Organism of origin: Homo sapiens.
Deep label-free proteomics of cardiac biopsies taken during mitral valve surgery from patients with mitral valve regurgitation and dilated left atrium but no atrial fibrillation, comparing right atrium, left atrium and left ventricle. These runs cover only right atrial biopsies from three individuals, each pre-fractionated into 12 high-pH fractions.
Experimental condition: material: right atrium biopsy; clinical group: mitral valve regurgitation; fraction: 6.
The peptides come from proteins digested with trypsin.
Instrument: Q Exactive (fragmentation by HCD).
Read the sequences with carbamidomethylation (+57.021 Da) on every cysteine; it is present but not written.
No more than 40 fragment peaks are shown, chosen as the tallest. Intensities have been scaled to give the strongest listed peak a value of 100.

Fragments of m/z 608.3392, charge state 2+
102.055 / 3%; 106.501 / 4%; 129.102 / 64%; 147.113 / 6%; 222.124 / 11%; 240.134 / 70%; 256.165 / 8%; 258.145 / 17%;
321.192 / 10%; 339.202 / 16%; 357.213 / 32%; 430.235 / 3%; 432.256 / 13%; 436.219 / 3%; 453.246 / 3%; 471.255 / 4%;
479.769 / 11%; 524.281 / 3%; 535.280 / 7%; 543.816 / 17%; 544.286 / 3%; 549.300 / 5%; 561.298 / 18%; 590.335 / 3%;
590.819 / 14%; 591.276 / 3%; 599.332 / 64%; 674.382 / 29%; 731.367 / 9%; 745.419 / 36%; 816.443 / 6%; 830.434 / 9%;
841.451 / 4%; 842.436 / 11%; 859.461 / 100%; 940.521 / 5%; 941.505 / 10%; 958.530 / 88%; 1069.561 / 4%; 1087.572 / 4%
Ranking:
1. EKVNAIEREK 0.99
Mods: none
Precursor mass error: +1.6 ppm
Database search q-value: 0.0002
Protein match: Dystrophin (DMD, P11532)
Residues: 761-770
Residues whose order the peaks leave open: none
Fragment annotation: {"102.055": "a1", "129.102": "y1-H2O", "147.113": "y1", "240.134": "b2-H2O", "258.145": "b2", "339.202": "b3-H2O", "357.213": "b3", "430.235": "y7²⁺", "432.256": "y3", "453.246": "b4-H2O", "471.255": "b4", "479.769": "y8²⁺", "524.281": "b5-H2O", "535.280": "b9²⁺", "543.816": "y9²⁺", "561.298": "y4", "599.332": "precursor-H2O²⁺", "674.382": "y5", "745.419": "y6", "841.451": "y7-H2O", "842.436": "y7-NH3", "859.461": "y7", "940.521": "b8", "941.505": "y8-NH3", "958.530": "y8", "1069.561": "b9"}